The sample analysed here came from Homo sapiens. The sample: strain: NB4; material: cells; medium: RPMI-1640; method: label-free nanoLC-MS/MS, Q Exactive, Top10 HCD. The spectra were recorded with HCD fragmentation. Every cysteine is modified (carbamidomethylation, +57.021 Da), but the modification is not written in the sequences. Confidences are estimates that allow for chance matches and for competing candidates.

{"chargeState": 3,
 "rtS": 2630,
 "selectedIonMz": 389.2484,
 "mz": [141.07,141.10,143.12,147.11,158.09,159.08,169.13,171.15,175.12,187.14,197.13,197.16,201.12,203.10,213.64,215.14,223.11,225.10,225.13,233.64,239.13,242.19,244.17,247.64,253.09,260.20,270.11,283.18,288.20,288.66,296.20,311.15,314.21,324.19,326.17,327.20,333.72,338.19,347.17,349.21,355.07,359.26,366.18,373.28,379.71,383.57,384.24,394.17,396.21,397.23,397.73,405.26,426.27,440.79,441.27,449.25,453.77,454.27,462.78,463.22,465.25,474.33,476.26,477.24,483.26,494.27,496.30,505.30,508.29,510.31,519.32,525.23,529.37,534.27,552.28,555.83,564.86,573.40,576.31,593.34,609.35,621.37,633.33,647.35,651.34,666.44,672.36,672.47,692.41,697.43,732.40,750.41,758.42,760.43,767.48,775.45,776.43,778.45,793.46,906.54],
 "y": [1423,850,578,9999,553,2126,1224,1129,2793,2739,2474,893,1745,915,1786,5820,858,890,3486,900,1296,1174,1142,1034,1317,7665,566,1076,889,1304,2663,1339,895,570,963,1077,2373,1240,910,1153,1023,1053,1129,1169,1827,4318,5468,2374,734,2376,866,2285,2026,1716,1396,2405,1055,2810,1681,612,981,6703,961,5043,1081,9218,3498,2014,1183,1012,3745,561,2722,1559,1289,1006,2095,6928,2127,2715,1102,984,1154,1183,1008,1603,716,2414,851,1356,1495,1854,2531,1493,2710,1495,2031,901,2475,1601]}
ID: KLDHVVTIIK
Probability: 99%
Competing matches: none
Elemental formula: C54H96N14O14
Monoisotopic mass: 1164.7230 Da
Precursor mass error: +0.3 ppm
From protein: Protein arginine N-methyltransferase 1 (PRMT1, Q99873)
Precursor neutral mass: 1164.723 Da
Assignments: 147.11 y1, 187.14 y3 2+, 197.13 int. TI-H2O, 201.12 int. VT, 215.14 int. TI, 225.10 int. DH-CO, 239.13 b4-NH3 2+, 242.19 b2, 247.64 b4 2+, 253.09 int. DH, 260.20 y2, 288.66 b5-NH3 2+, 296.20 int. VTI-H2O, 314.21 int. VTI, 338.19 b6-NH3 2+, 366.18 int. LDH, 373.28 y3, 383.57 precursor-NH3 3+, 397.23 b7 2+, 405.26 y7 2+, 453.77 b8 2+, 454.27 y8-NH3 2+, 462.78 y8 2+, 465.25 int. LDHV, 474.33 y4, 476.26 b4-H2O, 477.24 b4-NH3, 494.27 b4, 510.31 b9 2+, 519.32 y9 2+, 573.40 y5, 576.31 b5-NH3, 593.34 b5, 672.47 y6, 692.41 b6, 775.45 b7-H2O, 776.43 b7-NH3, 793.46 b7, 906.54 b8